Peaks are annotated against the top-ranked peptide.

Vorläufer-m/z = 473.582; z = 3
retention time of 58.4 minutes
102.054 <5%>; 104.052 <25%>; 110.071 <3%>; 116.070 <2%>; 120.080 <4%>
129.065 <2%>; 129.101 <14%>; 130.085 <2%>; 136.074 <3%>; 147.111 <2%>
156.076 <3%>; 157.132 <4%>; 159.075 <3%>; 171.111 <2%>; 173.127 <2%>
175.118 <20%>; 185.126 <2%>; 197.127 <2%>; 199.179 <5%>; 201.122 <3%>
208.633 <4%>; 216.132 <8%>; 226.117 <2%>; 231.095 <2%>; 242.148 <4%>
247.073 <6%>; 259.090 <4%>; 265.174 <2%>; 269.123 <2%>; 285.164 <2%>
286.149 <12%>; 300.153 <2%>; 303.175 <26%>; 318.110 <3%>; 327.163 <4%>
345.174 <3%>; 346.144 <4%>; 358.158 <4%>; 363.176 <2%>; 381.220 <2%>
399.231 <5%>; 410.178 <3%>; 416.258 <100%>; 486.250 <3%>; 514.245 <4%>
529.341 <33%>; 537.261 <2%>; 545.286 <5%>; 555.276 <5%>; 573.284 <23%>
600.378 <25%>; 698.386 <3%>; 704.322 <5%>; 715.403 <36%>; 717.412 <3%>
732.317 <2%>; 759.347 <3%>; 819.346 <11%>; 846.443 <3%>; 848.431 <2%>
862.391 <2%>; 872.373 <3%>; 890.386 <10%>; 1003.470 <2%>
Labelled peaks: 102.054 is immonium E | 104.052 is immonium M | 157.132 is AI-28 internal | 175.118 is y1 | 185.126 is AI internal | 208.633 is y3^2 | 216.132 is b2 | 231.095 is EE-28 internal | 242.148 is IQ internal | 247.073 is MD internal | 259.090 is EE internal | 265.174 is y4^2 | 285.164 is y2-18 | 286.149 is y2-17 | 300.153 is DAI internal | 303.175 is y2 | 318.110 is MDA internal | 327.163 is b3-18 | 345.174 is b3 | 358.158 is EEV internal | 399.231 is y3-17 | 410.178 is b7^2 | 416.258 is y3 | 486.250 is KEEV internal | 529.341 is y4 | 545.286 is a5 | 555.276 is b5-18 | 573.284 is b5 | 600.378 is y5 | 704.322 is b6 | 715.403 is y6 | 819.346 is b7 | 846.443 is y7 | 862.391 is a8 | 872.373 is b8-18 | 890.386 is b8 | 1003.470 is b9
Best hit: SKEEVMDAIIQR - almost certain
Molecular formula: C59H103N17O21S; Theoretical neutral mass: 1417.7235 Da; Matched intensity: 83%; Bonds covered: 9 of 11; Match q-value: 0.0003; Measured neutral mass: 1417.724 Da; Stretches of unproven order: S1-K2, E4-V5

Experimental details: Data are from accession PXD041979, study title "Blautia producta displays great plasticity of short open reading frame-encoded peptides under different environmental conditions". Species sampled: Blautia producta ATCC 27340 = DSM 2950. Recorded for this sample: strain: DSM 2950; genome: CP039126; material: cells; time: exponential phase; medium: YCFA; extract: low-molecular-weight fraction, basic depletion (ACN/TEAB). The digest was prepared with trypsin. Acquired with HCD fragmentation.